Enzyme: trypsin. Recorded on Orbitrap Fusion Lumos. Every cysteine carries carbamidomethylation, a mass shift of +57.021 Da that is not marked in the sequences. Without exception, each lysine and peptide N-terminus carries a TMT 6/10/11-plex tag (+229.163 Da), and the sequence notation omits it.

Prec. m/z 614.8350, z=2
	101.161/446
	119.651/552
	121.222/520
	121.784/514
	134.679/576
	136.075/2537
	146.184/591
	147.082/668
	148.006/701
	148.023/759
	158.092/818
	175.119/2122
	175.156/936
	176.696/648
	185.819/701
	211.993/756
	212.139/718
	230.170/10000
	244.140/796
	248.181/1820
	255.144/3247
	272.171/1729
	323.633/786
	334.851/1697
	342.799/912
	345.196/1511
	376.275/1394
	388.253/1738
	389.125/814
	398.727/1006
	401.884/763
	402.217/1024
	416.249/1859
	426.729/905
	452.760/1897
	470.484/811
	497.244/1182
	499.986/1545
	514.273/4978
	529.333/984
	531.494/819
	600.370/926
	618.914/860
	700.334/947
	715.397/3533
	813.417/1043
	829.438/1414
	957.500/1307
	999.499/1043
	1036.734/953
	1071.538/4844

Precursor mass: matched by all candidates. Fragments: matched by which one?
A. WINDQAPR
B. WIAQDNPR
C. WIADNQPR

C.

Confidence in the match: 99%
Peak identities: whole tag 230.170, y4 514.273, b4 715.397, y2-NH3 255.144, y1 175.119, b1 416.249, a1 388.253, y2 272.171, b5 829.438, b6 957.500, y4-NH3 497.244, y7 813.417, b2 529.333, y6 700.334, b3 600.370, y1-NH3 158.092